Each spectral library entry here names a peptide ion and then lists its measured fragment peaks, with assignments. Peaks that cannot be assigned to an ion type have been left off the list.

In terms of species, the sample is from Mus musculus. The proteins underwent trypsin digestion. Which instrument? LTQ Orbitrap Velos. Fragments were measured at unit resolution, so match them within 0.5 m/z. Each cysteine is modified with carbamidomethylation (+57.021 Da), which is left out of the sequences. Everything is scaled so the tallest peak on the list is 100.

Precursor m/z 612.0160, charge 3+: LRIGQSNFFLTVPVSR
-----
458.38,100% (y4)
689.03,64% (b12++)
679.93,47% (b12-H2O++)
658.49,41% (y6)
588.79,40% (b10++)
771.48,22% (y7)
557.41,21% (y5)
659.51,19% (y6 iso1)
639.46,18% (b11++)
532.40,17% (b9++)
861.20,15% (y15++)
459.52,12% (y4 iso1)
916.68,9% (b8)
579.85,8% (b10-H2O++)
918.64,8% (y8)
-----
Certainty: secure, 99%

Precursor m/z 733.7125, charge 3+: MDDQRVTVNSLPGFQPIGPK
-----
940.34,100% (y9)
941.24,66% (y9 iso1)
1259.31,17% (b11)
1260.40,11% (b11 iso1)
511.21,7% (y5)
786.26,5% (y7)
846.21,4% (b7)
945.22,4% (b8)
745.29,3% (b6)
646.19,3% (b5)
639.17,3% (y6)
630.37,3% (b11++)
787.15,3% (y7 iso1)
843.49,2% (y8)
-----
Certainty: secure, 99%

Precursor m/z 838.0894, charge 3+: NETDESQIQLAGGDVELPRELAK
-----
243.99,100% (b2)
589.16,64% (b5)
345.08,61% (b3)
326.99,60% (b3-H2O)
804.20,53% (b7)
917.19,51% (b8)
713.31,46% (y6)
460.16,37% (y4)
659.18,36% (b6-NH3)
714.38,26% (y6 iso1)
1045.36,26% (b9)
590.16,25% (b5 iso1)
1134.89,25% (y21++)
962.70,24% (y18++)
826.41,24% (y7)
787.21,20% (b7-NH3)
1054.63,16% (y9)
658.15,16% (b6-H2O)
527.96,16% (y9++)
331.25,15% (y3)
805.05,15% (b7 iso1)
955.32,13% (y8)
1557.47,12% (b15)
-----
Certainty: secure, 99%